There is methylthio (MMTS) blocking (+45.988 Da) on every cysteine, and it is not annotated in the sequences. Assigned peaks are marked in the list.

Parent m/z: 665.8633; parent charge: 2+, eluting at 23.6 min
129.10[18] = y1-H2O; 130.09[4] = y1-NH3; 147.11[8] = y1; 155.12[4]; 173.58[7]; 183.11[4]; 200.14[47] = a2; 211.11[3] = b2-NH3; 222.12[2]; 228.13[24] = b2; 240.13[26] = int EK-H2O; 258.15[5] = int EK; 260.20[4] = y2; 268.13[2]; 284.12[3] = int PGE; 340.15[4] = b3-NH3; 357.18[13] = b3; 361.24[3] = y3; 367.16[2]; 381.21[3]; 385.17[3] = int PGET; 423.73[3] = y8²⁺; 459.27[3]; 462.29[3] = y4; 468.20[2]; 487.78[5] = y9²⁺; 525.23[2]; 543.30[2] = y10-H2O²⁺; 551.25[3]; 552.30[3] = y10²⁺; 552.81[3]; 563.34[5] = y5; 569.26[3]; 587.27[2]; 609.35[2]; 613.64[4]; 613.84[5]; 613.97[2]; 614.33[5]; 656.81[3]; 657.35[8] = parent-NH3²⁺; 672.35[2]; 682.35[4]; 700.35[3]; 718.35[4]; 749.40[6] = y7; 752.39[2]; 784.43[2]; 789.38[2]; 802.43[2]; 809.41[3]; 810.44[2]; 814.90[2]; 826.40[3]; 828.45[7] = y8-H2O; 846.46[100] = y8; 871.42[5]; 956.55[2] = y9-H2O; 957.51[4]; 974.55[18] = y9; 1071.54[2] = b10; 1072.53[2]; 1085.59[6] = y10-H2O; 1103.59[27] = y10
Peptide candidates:
  NIEKPGETTTLK | 0.99
Modified residues: none
Bond coverage: 9 of 11
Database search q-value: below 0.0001

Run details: Organism: Mus musculus. Protease used: trypsin. Spectra were acquired by HCD fragmentation; the instrument was Orbitrap Fusion ETD.